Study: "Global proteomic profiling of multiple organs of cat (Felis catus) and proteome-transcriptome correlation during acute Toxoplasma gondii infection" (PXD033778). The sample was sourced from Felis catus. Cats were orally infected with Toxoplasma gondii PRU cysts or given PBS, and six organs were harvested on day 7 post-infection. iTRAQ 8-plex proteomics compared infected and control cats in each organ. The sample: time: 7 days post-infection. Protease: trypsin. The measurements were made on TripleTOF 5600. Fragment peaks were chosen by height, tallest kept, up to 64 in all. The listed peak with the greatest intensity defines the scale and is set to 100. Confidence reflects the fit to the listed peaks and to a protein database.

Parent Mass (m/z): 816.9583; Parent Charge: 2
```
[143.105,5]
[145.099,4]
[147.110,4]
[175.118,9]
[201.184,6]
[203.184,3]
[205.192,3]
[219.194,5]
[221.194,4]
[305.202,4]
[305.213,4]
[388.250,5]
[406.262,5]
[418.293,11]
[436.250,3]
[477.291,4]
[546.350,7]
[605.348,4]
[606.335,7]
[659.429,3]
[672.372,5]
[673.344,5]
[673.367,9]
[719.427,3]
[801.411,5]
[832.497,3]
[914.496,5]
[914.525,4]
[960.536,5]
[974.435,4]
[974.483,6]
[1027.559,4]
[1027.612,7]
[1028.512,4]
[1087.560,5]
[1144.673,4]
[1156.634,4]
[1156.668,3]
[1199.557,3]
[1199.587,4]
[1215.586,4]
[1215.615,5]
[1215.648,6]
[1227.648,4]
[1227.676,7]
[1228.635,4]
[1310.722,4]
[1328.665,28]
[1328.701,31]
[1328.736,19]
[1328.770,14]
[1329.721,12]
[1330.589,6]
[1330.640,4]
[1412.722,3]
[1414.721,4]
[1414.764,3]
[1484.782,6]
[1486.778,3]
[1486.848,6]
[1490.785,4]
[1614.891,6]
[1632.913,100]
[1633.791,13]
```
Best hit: (itraq8)-LQLWDIAGQER, near certain, 99%
Formula: C66[13C]7H117N20[15N]O21 | Error: +5.0 ppm | Bonds covered: 7 of 10 | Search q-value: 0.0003 | Precursor neutral mass: 1631.902 Da
Peak annotations:
```
[143.105,5] [?]
[145.099,4] [?]
[147.110,4] [?]
[175.118,9] [y1+]
[201.184,6] [?]
[203.184,3] [?]
[205.192,3] [?]
[219.194,5] [?]
[221.194,4] [?]
[305.202,4] [?]
[305.213,4] [tag ion]
[388.250,5] [?]
[406.262,5] [?]
[418.293,11] [b1+]
[436.250,3] [?]
[477.291,4] [?]
[546.350,7] [b2+]
[605.348,4] [?]
[606.335,7] [?]
[659.429,3] [b3+]
[672.372,5] [?]
[673.344,5] [?]
[673.367,9] [y6+]
[719.427,3] [?]
[801.411,5] [?]
[832.497,3] [?]
[914.496,5] [?]
[914.525,4] [?]
[960.536,5] [b5+]
[974.435,4] [?]
[974.483,6] [y8+]
[1027.559,4] [?]
[1027.612,7] [?]
[1028.512,4] [?]
[1087.560,5] [y9+]
[1144.673,4] [b7+]
[1156.634,4] [?]
[1156.668,3] [?]
[1199.557,3] [?]
[1199.587,4] [?]
[1215.586,4] [?]
[1215.615,5] [y10+]
[1215.648,6] [?]
[1227.648,4] [?]
[1227.676,7] [?]
[1228.635,4] [?]
[1310.722,4] [?]
[1328.665,28] [?]
[1328.701,31] [?]
[1328.736,19] [?]
[1328.770,14] [?]
[1329.721,12] [b9+]
[1330.589,6] [?]
[1330.640,4] [?]
[1412.722,3] [?]
[1414.721,4] [?]
[1414.764,3] [?]
[1484.782,6] [?]
[1486.778,3] [?]
[1486.848,6] [?]
[1490.785,4] [?]
[1614.891,6] [?]
[1632.913,100] [?]
[1633.791,13] [?]
```